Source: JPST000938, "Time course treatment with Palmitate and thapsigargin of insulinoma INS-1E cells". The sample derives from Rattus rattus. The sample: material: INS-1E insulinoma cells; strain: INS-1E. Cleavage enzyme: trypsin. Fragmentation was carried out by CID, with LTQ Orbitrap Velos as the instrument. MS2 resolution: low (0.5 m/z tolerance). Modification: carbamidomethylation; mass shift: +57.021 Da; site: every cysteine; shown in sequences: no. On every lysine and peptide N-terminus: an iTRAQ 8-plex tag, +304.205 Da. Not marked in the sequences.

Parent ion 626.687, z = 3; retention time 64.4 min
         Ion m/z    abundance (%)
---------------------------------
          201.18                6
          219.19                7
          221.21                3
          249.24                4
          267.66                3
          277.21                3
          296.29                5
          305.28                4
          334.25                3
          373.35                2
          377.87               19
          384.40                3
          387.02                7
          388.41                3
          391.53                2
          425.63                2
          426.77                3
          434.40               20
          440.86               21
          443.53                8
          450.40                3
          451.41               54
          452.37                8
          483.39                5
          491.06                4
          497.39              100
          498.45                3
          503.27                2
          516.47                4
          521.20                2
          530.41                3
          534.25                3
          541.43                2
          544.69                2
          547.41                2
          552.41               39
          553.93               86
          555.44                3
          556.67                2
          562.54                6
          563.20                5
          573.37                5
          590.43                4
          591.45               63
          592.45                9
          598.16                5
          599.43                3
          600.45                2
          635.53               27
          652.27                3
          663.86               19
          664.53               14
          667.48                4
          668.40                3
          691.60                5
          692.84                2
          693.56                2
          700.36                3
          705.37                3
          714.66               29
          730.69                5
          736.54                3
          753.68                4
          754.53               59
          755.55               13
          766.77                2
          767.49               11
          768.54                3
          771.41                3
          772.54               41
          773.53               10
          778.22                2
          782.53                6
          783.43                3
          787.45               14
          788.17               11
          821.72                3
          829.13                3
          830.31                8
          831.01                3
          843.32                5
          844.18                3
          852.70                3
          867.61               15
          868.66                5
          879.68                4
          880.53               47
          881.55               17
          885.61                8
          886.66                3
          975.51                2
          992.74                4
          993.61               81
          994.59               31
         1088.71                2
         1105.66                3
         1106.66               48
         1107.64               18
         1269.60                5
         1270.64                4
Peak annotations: y_1 (451.41); y_2 (552.41); y_4 (772.54); y_5 (885.61); y_5^2+ (443.53); b_4 (767.49); b_5 (880.53); b_5^2+ (440.86); b_6 (993.61); b_6^2+ (497.39); b_7 (1106.66); b_7^2+ (553.93); b_8^2+ (635.53); b_9^2+ (663.86); b_10^2+ (714.66); y_3-H2O (591.45); y_4-H2O (754.53); y_5-H2O (867.61); b_7-H2O (1088.71); y_1-NH3 or y_5-H2O^2+ (434.40); b_4 iso1 (768.54); y_4 iso1 (773.53); y_5-H2O iso1 (868.66); b_5 iso1 (881.55); y_5 iso1 (886.66); b_6 iso1 (994.59); b_7 iso1 (1107.64)
Sequence: M[Oxidation]AEDLILYGTK
How sure: firm, 99%
Modified residues: oxidation on M1
Formula: C70[13C]14H140N18[15N]2O25S
Calculated monoisotopic mass: 1877.0430 Da
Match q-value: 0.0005
Protein: Argininosuccinate lyase (Asl, P20673)
Protein positions: 256-266
Observed mass: 1877.039 Da
Stretches of unproven order: M1-D4